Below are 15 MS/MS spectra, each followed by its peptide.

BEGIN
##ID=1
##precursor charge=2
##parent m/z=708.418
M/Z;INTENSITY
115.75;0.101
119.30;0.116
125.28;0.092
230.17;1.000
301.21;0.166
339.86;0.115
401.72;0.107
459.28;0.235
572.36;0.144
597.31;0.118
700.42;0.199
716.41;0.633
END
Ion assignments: 716.41 = y4, 301.21 = b1, 459.28 = b3, 572.36 = b4, 700.42 = b5, 230.17 = intact tag
Possible sequences: {"[+229.1629]-AGTLQPNEK[+229.1629]": "98%"}
Molecular formula: C56[13C]8H108N14[15N]2O19
Matched intensity: 79%
Backbone bonds with an ion: 4 of 8
Order not fixed by the main ion series: G2-T3, P6-K9

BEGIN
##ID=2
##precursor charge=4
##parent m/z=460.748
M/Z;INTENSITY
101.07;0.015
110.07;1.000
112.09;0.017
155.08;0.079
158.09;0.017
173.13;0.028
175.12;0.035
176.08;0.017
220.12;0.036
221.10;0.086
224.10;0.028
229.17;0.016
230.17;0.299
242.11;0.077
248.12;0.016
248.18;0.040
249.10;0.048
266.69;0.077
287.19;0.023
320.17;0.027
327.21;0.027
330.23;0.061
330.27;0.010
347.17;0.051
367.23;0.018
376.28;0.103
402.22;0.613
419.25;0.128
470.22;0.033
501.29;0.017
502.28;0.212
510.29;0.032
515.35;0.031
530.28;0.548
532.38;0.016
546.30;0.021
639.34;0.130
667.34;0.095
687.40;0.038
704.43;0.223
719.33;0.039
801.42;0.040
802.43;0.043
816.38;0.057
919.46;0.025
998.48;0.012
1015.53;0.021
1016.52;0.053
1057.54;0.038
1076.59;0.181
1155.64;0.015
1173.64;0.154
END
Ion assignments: 376.28 = y1, 532.38 = y2, 266.69 = y2^2, 704.43 = y4, 510.29 = y7^2, 1076.59 = y8, 1173.64 = y9, 287.19 = b1, 402.22 = b2, 530.28 = b3, 667.34 = b4, 515.35 = y2-NH3, 687.40 = y4-NH3, 802.43 = y5-NH3, 501.29 = y7-H2O^2, 502.28 = a3, 639.34 = a4, 155.08 = int(PG), 224.10 = int(PGS-H2O), 242.11 = int(PGS), 470.22 = int(PGSID), 101.07 = imm Q, 110.07 = imm H, 112.09 = imm R-NH3, 230.17 = intact tag
Possible sequences: {"[+229.1629]-GDQHPGSIDGDRK[+229.1629]": "99%"}
Molecular formula: C71[13C]8H128N22[15N]2O26
Matched intensity: 81%
Backbone bonds with an ion: 9 of 12
Order not fixed by the main ion series: S7-D9, G10-D11

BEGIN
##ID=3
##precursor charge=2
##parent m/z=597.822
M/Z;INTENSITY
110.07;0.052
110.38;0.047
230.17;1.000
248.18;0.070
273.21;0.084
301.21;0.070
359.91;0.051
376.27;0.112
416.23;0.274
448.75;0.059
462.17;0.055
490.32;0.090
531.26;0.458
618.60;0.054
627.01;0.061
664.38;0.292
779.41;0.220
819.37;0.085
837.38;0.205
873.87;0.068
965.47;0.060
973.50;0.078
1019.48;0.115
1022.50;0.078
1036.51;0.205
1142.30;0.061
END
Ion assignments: 376.27 = y1, 490.32 = y2, 664.38 = y4, 779.41 = y5, 301.21 = b1, 416.23 = b2, 531.26 = b3, 819.37 = b6, 273.21 = a1, 230.17 = intact tag
Possible sequences: {"[+229.1629]-ADDSSNK[+229.1629]": "95%"}
Molecular formula: C43[13C]8H85N11[15N]2O19
Matched intensity: 67%
Backbone bonds with an ion: 5 of 6
Order not fixed by the main ion series: none

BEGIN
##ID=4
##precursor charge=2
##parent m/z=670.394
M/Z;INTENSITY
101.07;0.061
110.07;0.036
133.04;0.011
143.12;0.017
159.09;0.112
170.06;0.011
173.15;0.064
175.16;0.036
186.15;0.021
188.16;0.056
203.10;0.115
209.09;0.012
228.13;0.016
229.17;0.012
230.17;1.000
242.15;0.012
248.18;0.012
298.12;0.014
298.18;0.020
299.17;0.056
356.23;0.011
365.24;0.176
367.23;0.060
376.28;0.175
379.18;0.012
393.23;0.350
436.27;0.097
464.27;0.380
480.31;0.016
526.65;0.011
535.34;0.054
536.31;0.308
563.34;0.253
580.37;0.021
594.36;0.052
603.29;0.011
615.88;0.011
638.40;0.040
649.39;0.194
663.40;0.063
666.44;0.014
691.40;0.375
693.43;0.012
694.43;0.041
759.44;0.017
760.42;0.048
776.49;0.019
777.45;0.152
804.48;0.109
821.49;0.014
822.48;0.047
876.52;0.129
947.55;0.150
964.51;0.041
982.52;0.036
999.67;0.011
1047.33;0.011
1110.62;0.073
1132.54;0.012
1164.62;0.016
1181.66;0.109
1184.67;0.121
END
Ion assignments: 376.28 = y1, 536.31 = y2, 649.39 = y3, 777.45 = y4, 876.52 = y5, 947.55 = y6, 393.23 = b1, 464.27 = b2, 563.34 = b3, 691.40 = b4, 804.48 = b5, 964.51 = b6, 759.44 = y4-H2O, 760.42 = y4-NH3, 365.24 = a1, 436.27 = a2, 535.34 = a3, 663.40 = a4, 776.49 = a5, 228.13 = int(VQ), 242.15 = int(QI), 299.17 = int(AVQ), 101.07 = imm Q, 133.04 = imm C(cam), 230.17 = intact tag
Possible sequences: {"[+229.1629]-YAVQIC[+57.0215]K[+229.1629]": "99%"}
Molecular formula: C55[13C]8H104N12[15N]2O15S
Matched intensity: 77%
Backbone bonds with an ion: 6 of 6
Order not fixed by the main ion series: none

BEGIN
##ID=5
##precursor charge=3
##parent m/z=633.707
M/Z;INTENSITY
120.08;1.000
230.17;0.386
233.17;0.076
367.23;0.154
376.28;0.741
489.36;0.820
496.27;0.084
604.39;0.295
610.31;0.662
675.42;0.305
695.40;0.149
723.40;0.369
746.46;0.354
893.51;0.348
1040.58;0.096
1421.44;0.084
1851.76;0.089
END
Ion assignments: 376.28 = y1, 489.36 = y2, 604.39 = y3, 675.42 = y4, 746.46 = y5, 367.23 = b1, 496.27 = b2, 610.31 = b3, 723.40 = b4, 893.51 = b6, 1040.58 = b7, 695.40 = a4, 120.08 = imm F, 230.17 = intact tag
Possible sequences: {"[+229.1629]-HENILGFIAADIK[+229.1629]": "99%"}
Molecular formula: C82[13C]8H145N19[15N]2O23
Matched intensity: 96%
Backbone bonds with an ion: 11 of 12
Order not fixed by the main ion series: L5-G6

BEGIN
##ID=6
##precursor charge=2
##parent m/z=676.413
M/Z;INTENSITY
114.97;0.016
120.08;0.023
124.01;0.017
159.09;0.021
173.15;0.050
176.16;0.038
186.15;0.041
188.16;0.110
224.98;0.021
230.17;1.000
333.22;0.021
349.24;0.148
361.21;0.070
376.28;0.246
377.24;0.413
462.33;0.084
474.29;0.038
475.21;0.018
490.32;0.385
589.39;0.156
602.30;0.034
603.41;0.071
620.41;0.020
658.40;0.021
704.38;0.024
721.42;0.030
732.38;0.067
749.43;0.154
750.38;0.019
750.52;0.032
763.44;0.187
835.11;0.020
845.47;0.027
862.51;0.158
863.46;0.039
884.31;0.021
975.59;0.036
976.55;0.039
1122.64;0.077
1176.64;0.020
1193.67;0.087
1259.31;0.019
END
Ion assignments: 376.28 = y1, 603.41 = y3, 763.44 = y4, 975.59 = y6, 377.24 = b1, 490.32 = b2, 589.39 = b3, 749.43 = b4, 862.51 = b5, 976.55 = b6, 845.47 = y5-NH3, 349.24 = a1, 462.33 = a2, 721.42 = a4, 120.08 = imm F, 230.17 = intact tag
Possible sequences: {"[+229.1629]-FIVC[+57.0215]LNK[+229.1629]": "99%"}
Molecular formula: C57[13C]8H108N12[15N]2O14S
Matched intensity: 77%
Backbone bonds with an ion: 6 of 6
Order not fixed by the main ion series: none

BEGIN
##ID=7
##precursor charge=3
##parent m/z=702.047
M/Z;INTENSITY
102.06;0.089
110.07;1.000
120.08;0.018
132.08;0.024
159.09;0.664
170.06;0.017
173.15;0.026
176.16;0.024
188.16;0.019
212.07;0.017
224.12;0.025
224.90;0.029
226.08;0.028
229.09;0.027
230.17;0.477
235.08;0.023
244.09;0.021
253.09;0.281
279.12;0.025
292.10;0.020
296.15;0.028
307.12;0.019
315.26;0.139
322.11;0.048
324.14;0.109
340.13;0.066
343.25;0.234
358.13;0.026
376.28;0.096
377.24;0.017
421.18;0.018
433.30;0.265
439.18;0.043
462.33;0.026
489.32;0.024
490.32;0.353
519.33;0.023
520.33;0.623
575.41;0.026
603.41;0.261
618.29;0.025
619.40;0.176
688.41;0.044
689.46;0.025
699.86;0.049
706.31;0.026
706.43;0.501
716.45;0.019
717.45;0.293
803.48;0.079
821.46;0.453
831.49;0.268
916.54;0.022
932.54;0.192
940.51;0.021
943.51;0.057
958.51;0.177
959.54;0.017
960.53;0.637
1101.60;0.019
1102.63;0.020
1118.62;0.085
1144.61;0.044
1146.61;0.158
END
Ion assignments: 376.28 = y1, 433.30 = y2, 520.33 = y3, 619.40 = y4, 706.43 = y5, 821.46 = y6, 958.51 = y7, 343.25 = b1, 490.32 = b2, 603.41 = b3, 717.45 = b4, 831.49 = b5, 960.53 = b6, 1146.61 = b7, 699.86 = b9^2, 688.41 = y5-H2O, 940.51 = y7-H2O, 943.51 = b6-NH3, 315.26 = a1, 462.33 = a2, 575.41 = a3, 689.46 = a4, 932.54 = a6, 1118.62 = a7, 226.08 = int(NE-H2O), 229.09 = int(NN), 244.09 = int(NE), 253.09 = int(HD), 296.15 = int(WH-CO), 322.11 = int(HDS-H2O), 324.14 = int(WH), 340.13 = int(HDS), 358.13 = int(NNE), 102.06 = imm E, 110.07 = imm H, 120.08 = imm F, 159.09 = imm W, 230.17 = intact tag
Possible sequences: {"[+229.1629]-IFINNEWHDSVSGK[+229.1629]": "99%"}
Molecular formula: C90[13C]8H148N22[15N]2O27
Matched intensity: 92%
Backbone bonds with an ion: 13 of 13
Order not fixed by the main ion series: none

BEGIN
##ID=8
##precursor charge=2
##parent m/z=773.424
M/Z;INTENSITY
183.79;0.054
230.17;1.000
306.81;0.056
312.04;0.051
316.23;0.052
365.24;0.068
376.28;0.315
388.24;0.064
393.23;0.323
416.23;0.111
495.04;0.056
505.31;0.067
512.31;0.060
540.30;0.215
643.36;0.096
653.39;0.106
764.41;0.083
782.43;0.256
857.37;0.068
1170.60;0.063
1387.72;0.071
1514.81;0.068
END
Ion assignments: 376.28 = y1, 505.31 = y2, 764.41 = y4, 393.23 = b1, 540.30 = b2, 653.39 = b3, 782.43 = b4, 365.24 = a1, 512.31 = a2, 230.17 = intact tag
Possible sequences: {"[+229.1629]-YFLEMQEK[+229.1629]": "99%"}
Molecular formula: C66[13C]8H114N12[15N]2O19S
Matched intensity: 75%
Backbone bonds with an ion: 6 of 7
Order not fixed by the main ion series: M5-Q6

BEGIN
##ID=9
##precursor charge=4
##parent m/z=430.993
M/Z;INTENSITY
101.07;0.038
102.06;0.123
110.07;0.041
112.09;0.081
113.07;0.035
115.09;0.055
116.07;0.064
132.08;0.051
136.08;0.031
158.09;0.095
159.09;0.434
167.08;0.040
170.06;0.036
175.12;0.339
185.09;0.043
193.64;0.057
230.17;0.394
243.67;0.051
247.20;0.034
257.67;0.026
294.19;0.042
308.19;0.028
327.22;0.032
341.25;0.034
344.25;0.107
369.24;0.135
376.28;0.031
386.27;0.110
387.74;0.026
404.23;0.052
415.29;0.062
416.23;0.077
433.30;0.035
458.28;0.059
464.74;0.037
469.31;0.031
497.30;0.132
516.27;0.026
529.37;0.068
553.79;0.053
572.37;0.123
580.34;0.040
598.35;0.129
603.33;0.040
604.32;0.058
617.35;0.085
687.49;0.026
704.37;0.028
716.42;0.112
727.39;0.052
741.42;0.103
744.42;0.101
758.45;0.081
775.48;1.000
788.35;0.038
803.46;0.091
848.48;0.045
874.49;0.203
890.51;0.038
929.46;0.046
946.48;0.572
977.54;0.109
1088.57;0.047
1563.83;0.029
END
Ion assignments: 175.12 = y1, 775.48 = y4, 890.51 = y5, 977.54 = y6, 553.79 = y7^2, 604.32 = y8^2, 386.27 = b1, 193.64 = b1^2, 257.67 = b2^2, 308.19 = b3^2, 744.42 = b4, 416.23 = b5^2, 946.48 = b6, 158.09 = y1-NH3, 572.37 = y3-NH3, 758.45 = y4-NH3, 1088.57 = y7-H2O, 497.30 = b2-NH3, 598.35 = b3-NH3, 727.39 = b4-NH3, 929.46 = b6-NH3, 464.74 = b6-H2O^2, 716.42 = a4, 415.29 = int(GK[+229.1629]), 101.07 = imm Q, 102.06 = imm E, 112.09 = imm R-NH3, 159.09 = imm W, 230.17 = intact tag
Possible sequences: {"[+229.1629]-RQTESDWGK[+229.1629]R": "99%"}
Molecular formula: C68[13C]8H123N21[15N]2O22
Matched intensity: 71%
Backbone bonds with an ion: 7 of 9
Order not fixed by the main ion series: W7-K9

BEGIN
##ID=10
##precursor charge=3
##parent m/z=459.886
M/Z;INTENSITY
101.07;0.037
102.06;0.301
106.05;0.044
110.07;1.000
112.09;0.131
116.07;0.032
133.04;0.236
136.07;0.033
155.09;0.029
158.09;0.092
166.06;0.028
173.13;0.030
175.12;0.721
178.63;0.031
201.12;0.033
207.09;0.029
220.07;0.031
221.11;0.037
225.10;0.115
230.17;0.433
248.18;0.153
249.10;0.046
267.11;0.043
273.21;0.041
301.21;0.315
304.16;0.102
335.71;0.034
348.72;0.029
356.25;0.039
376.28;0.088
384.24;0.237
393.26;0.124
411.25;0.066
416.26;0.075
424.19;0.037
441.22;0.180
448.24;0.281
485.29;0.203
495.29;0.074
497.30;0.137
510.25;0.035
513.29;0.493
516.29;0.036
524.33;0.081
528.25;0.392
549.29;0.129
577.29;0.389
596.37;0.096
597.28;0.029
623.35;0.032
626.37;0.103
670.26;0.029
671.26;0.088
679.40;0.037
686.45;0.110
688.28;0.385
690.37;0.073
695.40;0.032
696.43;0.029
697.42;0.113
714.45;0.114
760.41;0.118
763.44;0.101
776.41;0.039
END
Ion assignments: 175.12 = y1, 304.16 = y2, 441.22 = y3, 221.11 = y3^2, 528.25 = y4, 688.28 = y5, 301.21 = b1, 448.24 = b2, 577.29 = b3, 690.37 = b4, 158.09 = y1-NH3, 424.19 = y3-NH3, 510.25 = y4-H2O, 671.26 = y5-NH3, 384.24 = b2-CH4SO, 513.29 = b3-CH4SO, 626.37 = b4-CH4SO, 273.21 = a1, 549.29 = a3, 207.09 = int(SH-H2O), 225.10 = int(SH), 249.10 = int(HE-H2O), 267.11 = int(HE), 102.06 = imm E, 110.07 = imm H, 112.09 = imm R-NH3, 133.04 = imm C(cam), 230.17 = intact tag
Possible sequences: {"[+229.1629]-AM[+15.9949]ELC[+57.0215]SHER": "99%"}
Molecular formula: C52[13C]4H93N16[15N]O19S2
Matched intensity: 73%
Backbone bonds with an ion: 8 of 8
Order not fixed by the main ion series: none

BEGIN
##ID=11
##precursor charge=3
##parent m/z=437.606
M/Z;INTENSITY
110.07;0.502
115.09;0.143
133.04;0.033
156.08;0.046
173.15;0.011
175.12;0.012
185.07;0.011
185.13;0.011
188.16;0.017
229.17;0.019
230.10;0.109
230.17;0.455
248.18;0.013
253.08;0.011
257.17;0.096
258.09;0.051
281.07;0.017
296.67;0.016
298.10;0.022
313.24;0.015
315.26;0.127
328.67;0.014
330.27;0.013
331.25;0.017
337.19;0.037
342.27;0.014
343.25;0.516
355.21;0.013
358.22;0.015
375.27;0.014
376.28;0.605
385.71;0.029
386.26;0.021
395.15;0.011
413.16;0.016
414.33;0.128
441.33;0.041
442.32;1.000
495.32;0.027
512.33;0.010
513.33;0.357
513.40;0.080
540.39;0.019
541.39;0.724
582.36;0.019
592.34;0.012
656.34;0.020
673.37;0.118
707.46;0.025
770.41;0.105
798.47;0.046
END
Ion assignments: 376.28 = y1, 513.33 = y2, 257.17 = y2^2, 673.37 = y3, 337.19 = y3^2, 385.71 = y4^2, 343.25 = b1, 442.32 = b2, 541.39 = b3, 798.47 = b5, 495.32 = y2-H2O, 656.34 = y3-NH3, 328.67 = y3-NH3^2, 315.26 = a1, 414.33 = a2, 513.40 = a3, 230.10 = int(PC[+57.0215]-CO), 258.09 = int(PC[+57.0215]), 298.10 = int(C[+57.0215]H), 395.15 = int(PC[+57.0215]H), 110.07 = imm H, 133.04 = imm C(cam), 230.17 = intact tag
Possible sequences: {"[+229.1629]-LVVPC[+57.0215]HK[+229.1629]": "99%"}
Molecular formula: C54[13C]8H105N13[15N]2O13S
Matched intensity: 88%
Backbone bonds with an ion: 6 of 6
Order not fixed by the main ion series: none

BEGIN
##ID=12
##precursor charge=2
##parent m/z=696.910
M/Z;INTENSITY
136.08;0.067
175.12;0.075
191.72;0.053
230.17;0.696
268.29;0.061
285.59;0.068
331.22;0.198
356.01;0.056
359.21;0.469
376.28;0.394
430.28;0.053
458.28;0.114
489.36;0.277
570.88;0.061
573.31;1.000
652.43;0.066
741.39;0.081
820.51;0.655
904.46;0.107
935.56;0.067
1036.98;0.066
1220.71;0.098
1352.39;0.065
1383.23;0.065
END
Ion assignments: 376.28 = y1, 489.36 = y2, 652.43 = y3, 820.51 = y5, 935.56 = y6, 359.21 = b1, 458.28 = b2, 573.31 = b3, 741.39 = b5, 904.46 = b6, 331.22 = a1, 430.28 = a2, 136.08 = imm Y, 230.17 = intact tag
Possible sequences: {"[+229.1629]-EVDPAYIK[+229.1629]": "99%"}
Molecular formula: C59[13C]8H107N11[15N]2O18
Matched intensity: 86%
Backbone bonds with an ion: 6 of 7
Order not fixed by the main ion series: P4-A5

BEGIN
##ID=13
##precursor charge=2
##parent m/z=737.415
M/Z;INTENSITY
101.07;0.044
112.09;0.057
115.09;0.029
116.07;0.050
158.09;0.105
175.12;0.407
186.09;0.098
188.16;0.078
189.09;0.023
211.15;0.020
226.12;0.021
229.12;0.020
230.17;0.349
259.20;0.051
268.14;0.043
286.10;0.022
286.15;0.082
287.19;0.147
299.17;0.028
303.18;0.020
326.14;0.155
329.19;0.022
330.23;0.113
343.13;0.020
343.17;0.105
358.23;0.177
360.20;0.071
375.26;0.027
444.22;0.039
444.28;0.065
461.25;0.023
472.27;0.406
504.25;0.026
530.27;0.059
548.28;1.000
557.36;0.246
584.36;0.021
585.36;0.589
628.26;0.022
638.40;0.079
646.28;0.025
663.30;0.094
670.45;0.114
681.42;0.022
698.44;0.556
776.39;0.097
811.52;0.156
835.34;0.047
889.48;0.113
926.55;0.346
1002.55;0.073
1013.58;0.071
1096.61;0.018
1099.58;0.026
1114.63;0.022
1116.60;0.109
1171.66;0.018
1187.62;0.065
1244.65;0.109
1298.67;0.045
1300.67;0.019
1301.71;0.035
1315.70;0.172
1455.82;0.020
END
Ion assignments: 175.12 = y1, 303.18 = y2, 360.20 = y3, 461.25 = y4, 548.28 = y5, 663.30 = y6, 776.39 = y7, 889.48 = y8, 1002.55 = y9, 1116.60 = y10, 1187.62 = y11, 287.19 = b1, 358.23 = b2, 472.27 = b3, 585.36 = b4, 698.44 = b5, 811.52 = b6, 926.55 = b7, 1013.58 = b8, 1114.63 = b9, 1171.66 = b10, 158.09 = y1-NH3, 286.15 = y2-NH3, 343.17 = y3-NH3, 444.22 = y4-NH3, 530.27 = y5-H2O, 646.28 = y6-NH3, 1099.58 = y10-NH3, 681.42 = b5-NH3, 1096.61 = b9-H2O, 259.20 = a1, 330.23 = a2, 444.28 = a3, 557.36 = a4, 670.45 = a5, 186.09 = int(AN), 189.09 = int(ST), 229.12 = int(ID), 299.17 = int(ANL), 101.07 = imm Q, 112.09 = imm R-NH3, 230.17 = intact tag
Possible sequences: {"[+229.1629]-GANLLIDSTGQR": "99%"}
Molecular formula: C59[13C]4H109N18[15N]O21
Matched intensity: 85%
Backbone bonds with an ion: 11 of 11
Order not fixed by the main ion series: none

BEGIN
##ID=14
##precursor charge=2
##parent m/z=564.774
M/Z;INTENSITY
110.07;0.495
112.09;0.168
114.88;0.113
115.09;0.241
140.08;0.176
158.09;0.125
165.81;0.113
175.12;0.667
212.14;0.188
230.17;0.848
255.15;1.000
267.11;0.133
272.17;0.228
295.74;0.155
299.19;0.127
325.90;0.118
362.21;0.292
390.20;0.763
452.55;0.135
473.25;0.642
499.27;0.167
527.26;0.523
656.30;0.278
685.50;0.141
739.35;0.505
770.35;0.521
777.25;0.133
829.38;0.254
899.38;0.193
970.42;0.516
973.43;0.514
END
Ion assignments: 175.12 = y1, 272.17 = y2, 473.25 = y4, 739.35 = y6, 390.20 = b1, 527.26 = b2, 656.30 = b3, 770.35 = b4, 158.09 = y1-NH3, 255.15 = y2-NH3, 362.21 = a1, 499.27 = a2, 267.11 = int(HE), 110.07 = imm H, 112.09 = imm R-NH3, 230.17 = intact tag
Possible sequences: {"[+229.1629]-C[+57.0215]HENSPR": "98%"}
Molecular formula: C42[13C]4H74N15[15N]O15S
Matched intensity: 70%
Backbone bonds with an ion: 6 of 6
Order not fixed by the main ion series: none

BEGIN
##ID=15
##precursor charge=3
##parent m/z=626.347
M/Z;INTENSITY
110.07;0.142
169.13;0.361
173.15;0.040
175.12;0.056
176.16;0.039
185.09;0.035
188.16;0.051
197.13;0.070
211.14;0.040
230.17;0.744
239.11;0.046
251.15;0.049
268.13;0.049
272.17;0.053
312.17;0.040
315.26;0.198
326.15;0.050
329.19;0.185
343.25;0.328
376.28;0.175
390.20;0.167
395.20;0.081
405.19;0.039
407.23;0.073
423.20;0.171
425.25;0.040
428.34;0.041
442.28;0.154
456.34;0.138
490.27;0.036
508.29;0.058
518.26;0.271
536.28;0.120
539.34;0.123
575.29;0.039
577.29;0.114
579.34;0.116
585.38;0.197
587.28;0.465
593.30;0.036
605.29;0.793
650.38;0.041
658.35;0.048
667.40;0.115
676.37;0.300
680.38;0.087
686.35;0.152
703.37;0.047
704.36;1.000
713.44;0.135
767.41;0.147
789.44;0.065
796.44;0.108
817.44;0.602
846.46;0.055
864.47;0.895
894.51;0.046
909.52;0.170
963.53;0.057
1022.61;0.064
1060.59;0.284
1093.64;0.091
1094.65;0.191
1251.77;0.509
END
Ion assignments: 175.12 = y1, 272.17 = y2, 329.19 = y3, 442.28 = y4, 579.34 = y5, 680.38 = y6, 767.41 = y7, 864.47 = y8, 963.53 = y9, 1060.59 = y10, 390.20 = b1, 518.26 = b2, 605.29 = b3, 704.36 = b4, 817.44 = b5, 312.17 = y3-NH3, 425.25 = y4-NH3, 846.46 = y8-H2O, 587.28 = b3-H2O, 686.35 = b4-H2O, 490.27 = a2, 577.29 = a3, 676.37 = a4, 789.44 = a5, 169.13 = int(PV-CO), 185.09 = int(PS), 197.13 = int(PV), 211.14 = int(LP), 239.11 = int(TH), 251.15 = int(HI), 326.15 = int(STH), 423.20 = int(PSTH), 536.28 = int(PSTHI), 593.30 = int(PSTHIG), 110.07 = imm H, 230.17 = intact tag
Possible sequences: {"[+229.1629]-C[+57.0215]QSVLPVPSTHIGPR": "99%"}
Molecular formula: C79[13C]4H138N23[15N]O23S
Matched intensity: 71%
Backbone bonds with an ion: 14 of 14
Order not fixed by the main ion series: none

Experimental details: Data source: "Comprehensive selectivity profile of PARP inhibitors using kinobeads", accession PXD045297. Material from Homo sapiens was analysed. Protease: trypsin.